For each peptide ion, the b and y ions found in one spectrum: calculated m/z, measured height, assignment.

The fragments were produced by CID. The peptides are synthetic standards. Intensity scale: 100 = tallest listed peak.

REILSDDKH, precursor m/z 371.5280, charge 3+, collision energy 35
142.589:4 "y2^2+",
156.077:17 "y1",
200.121:32 "b3^2+",
256.663:3 "b4^2+",
257.616:7 "y4^2+",
284.172:5 "y2",
286.151:14 "b2",
300.179:6 "b5^2+",
301.132:42 "y5^2+",
357.693:7 "b6^2+",
399.235:100 "b3",
414.217:2 "y7^2+",
479.254:2 "b8^2+",
512.319:39 "b4",
514.226:21 "y4",
599.351:4 "b5",
601.258:51 "y5",
714.342:14 "y6",
829.405:3 "b7"

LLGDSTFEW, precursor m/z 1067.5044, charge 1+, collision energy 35
334.140:1 "y2",
399.224:10 "b4",
481.208:4 "y3",
486.256:7 "b5",
582.256:3 "y4",
587.304:12 "b6",
669.288:11 "y5",
734.372:32 "b7",
784.315:2 "y6",
841.336:33 "y7",
863.415:100 "b8",
954.420:2 "y8"

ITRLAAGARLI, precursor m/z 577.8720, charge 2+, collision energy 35
215.139:1 "b2",
245.186:1 "y2",
371.240:7 "b3",
401.287:1 "y3",
455.783:38 "b9^2+",
470.806:5 "y9^2+",
472.324:1 "y4",
484.324:2 "b4",
512.325:9 "b10^2+",
521.330:100 "y10^2+",
529.346:8 "y5",
555.361:16 "b5",
600.383:10 "y6",
626.398:5 "b6",
671.420:18 "y7",
683.420:3 "b7",
754.457:7 "b8",
784.504:22 "y8"

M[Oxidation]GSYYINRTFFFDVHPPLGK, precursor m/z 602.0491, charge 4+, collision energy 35
205.064:10 "b2",
256.166:3 "y5^2+",
324.695:10 "y6^2+",
374.229:100 "y7^2+",
435.233:3 "y11^3+",
505.277:5 "y9^2+",
511.324:69 "y5",
520.949:3 "y13^3+",
558.963:23 "y14^3+",
578.811:18 "y10^2+",
625.287:5 "b10^2+",
632.291:10 "b15^3+",
648.383:5 "y6",
651.012:36 "y16^3+",
652.345:18 "y11^2+",
698.821:3 "b11^2+",
702.869:8 "y12^2+",
705.367:18 "y17^3+",
734.687:31 "b18^3+",
747.451:10 "y7",
753.695:33 "b19^3+",
772.356:5 "b12^2+",
780.920:3 "y13^2+",
829.869:41 "b13^2+",
894.483:3 "y15^2+"

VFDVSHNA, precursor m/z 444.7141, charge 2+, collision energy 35
247.144:35 "b2",
341.157:3 "y3",
362.171:17 "b3",
395.180:8 "y7^2+",
400.190:6 "b7^2+",
428.189:20 "y4",
461.239:6 "b4",
527.257:14 "y5",
642.284:100 "y6",
685.330:2 "b6",
789.353:8 "y7"

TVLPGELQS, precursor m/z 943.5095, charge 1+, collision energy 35
597.324:5 "b6",
630.309:100 "y6",
710.408:12 "b7",
743.393:41 "y7",
838.467:21 "b8"

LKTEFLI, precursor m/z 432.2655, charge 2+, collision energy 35
132.102:17 "y1",
242.186:18 "b2",
245.186:10 "y2",
310.176:1 "b5^2+",
343.234:3 "b3",
366.718:21 "b6^2+",
375.723:2 "y6^2+",
392.254:11 "y3",
472.277:12 "b4",
619.345:16 "b5",
622.345:22 "y5",
732.429:100 "b6",
750.440:7 "y6"

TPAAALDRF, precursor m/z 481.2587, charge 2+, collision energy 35
199.108:29 "b2",
270.145:39 "b3",
275.653:2 "y4^2+",
311.171:7 "y5^2+",
322.187:20 "y2",
341.182:32 "b4",
382.208:24 "y7^2+",
398.719:41 "b8^2+",
412.219:32 "b5",
430.735:93 "y8^2+",
437.214:59 "y3",
525.303:7 "b6",
550.298:68 "y4",
621.336:100 "y5",
640.330:7 "b7",
692.373:59 "y6",
763.410:63 "y7",
796.431:5 "b8"

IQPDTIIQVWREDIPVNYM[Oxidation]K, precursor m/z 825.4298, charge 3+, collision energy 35
242.150:2 "b2",
733.858:2 "y11^2+",
767.376:4 "y6",
797.915:2 "b13^2+",
854.457:2 "b14^2+",
1011.030:1 "y16^2+",
1117.070:100 "y18^2+"

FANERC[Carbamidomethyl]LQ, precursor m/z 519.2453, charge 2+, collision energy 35
147.076:4 "y1",
219.113:17 "b2",
260.160:7 "y2",
333.156:7 "b3",
389.669:2 "b6^2+",
410.193:31 "y6^2+",
420.191:9 "y3",
445.711:10 "y7^2+",
446.211:12 "b7^2+",
462.198:11 "b4",
576.292:18 "y4",
618.299:11 "b5",
705.335:13 "y5",
778.330:11 "b6",
819.378:54 "y6",
890.415:5 "y7",
891.414:100 "b7"

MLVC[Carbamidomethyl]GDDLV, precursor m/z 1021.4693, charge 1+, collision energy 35
344.200:2 "b3",
504.231:6 "b4",
561.252:22 "b5",
676.279:15 "b6",
678.276:38 "y6",
777.345:16 "y7",
791.306:34 "b7",
890.429:2 "y8",
904.390:100 "b8"